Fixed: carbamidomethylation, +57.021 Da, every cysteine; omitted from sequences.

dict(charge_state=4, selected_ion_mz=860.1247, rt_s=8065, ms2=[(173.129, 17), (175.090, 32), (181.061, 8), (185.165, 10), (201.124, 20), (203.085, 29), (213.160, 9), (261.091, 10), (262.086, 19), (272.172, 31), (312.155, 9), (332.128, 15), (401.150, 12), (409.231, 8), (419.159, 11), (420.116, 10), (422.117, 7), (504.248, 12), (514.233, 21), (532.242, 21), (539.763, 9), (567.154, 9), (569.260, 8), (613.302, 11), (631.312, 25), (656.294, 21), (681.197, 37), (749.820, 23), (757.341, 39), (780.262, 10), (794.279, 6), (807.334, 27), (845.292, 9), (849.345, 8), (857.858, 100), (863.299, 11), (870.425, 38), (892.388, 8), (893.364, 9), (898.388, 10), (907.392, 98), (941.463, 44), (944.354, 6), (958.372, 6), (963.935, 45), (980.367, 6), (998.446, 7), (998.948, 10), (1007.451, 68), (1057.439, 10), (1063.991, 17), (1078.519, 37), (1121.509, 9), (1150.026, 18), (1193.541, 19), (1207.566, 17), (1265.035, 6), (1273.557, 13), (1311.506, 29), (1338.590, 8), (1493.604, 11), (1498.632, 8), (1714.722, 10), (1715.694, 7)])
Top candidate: AMESLVNM[Oxidation]CSGDLSLVTDCMEHALTSCHPR (confident)
Modified residues: oxidation on M8; Molecular formula: C137H225N41O50S6; Calculated monoisotopic mass: 3436.4648 Da; Error: +1.4 ppm; Bonds covered: 27 of 29; Organism: Rattus norvegicus; Stretches of unproven order: A1-M2, P29-R30
Fragment assignments: [(173.129, "internal-SL-CO"), (175.090, "a2"), (185.165, "internal-LV-CO"), (201.124, "internal-SL"), (203.085, "b2"), (213.160, "internal-LV"), (261.091, "internal-ME"), (262.086, "internal-NM[Oxidation]"), (272.172, "y2"), (332.128, "b3"), (401.150, "b4-H2O"), (409.231, "y3"), (419.159, "b4"), (420.116, "internal-CSGD"), (422.117, "internal-NM[Oxidation]C"), (504.248, "a5"), (514.233, "b5-H2O"), (532.242, "b5"), (539.763, "y9++"), (569.260, "y4"), (613.302, "b6-H2O"), (631.312, "b6"), (656.294, "y5"), (749.820, "y12++"), (757.341, "y6"), (807.334, "y13++"), (849.345, "y14-NH3++"), (857.858, "y14++"), (870.425, "y7"), (892.388, "b8"), (898.388, "y23+++"), (907.392, "y15++"), (941.463, "y8"), (963.935, "y16++"), (998.446, "y17-H2O++"), (998.948, "y17-NH3++"), (1007.451, "y17++"), (1063.991, "y18++"), (1078.519, "y9"), (1121.509, "y19++"), (1150.026, "y20++"), (1193.541, "y21++"), (1207.566, "y10"), (1265.035, "y22-NH3++"), (1273.557, "y22++"), (1311.506, "b12"), (1338.590, "y11"), (1493.604, "b14-H2O"), (1498.632, "y12"), (1714.722, "y14")]

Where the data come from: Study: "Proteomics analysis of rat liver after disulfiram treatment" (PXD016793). Taxon: Rattus norvegicus. The sample: strain: Sprague-Dawley; material: liver; treatment: none (standard diet alone); dose: 0 mg/kg body weight; medium: standard diet; time: 12 weeks. The protease used was trypsin. The fragmentation method was HCD, and the measurements were made on Q Exactive.